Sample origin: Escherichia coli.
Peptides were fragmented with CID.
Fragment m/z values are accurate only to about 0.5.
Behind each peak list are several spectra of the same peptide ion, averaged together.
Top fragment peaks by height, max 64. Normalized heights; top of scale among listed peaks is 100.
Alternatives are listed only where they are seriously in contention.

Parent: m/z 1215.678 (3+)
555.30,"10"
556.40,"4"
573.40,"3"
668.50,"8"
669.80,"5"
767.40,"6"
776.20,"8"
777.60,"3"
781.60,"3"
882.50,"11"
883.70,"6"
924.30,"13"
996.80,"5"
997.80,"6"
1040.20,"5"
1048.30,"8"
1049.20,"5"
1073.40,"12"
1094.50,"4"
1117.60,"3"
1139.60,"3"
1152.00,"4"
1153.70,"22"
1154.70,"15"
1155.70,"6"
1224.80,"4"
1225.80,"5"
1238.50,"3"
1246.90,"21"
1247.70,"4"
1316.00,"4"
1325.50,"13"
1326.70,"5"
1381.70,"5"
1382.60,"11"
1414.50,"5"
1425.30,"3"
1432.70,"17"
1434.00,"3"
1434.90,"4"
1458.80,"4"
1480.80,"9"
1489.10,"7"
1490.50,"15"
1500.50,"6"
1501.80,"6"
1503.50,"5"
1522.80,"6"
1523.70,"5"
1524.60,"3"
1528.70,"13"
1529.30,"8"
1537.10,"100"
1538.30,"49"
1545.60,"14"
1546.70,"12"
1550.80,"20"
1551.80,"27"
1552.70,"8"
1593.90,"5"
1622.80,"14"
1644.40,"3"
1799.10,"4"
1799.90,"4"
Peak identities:
1537.10	y29++
1153.70	y11 or b11
1246.90	y24++ or b24++
1550.80	y15
1432.70	b28++
1545.60	b30++
924.30	y18++
1325.50	b26++ or y13
1073.40	y21++
1382.60	b27++
882.50	y8
555.30	y5
1048.30	b20++
668.50	y6
776.20	y15++
556.40	y5 M+1
1224.80	y12
573.40	b6
781.60	y7
Interpretation: AAM(+15.99)LGLPLTLRPYSPNSPAQPQTAGTLTLLPVALR
ID confidence: fairly high
Could also be: none
Matched intensity: 48%
Protein: 4-hydroxythreonine-4-phosphate dehydrogenase (pdxA, P19624)
Protein's organism: Escherichia coli
Stretches of unproven order: A1-L6, P7-S14, P15-S17, P18-Q20, P21-T23, A24-L27, P31-R35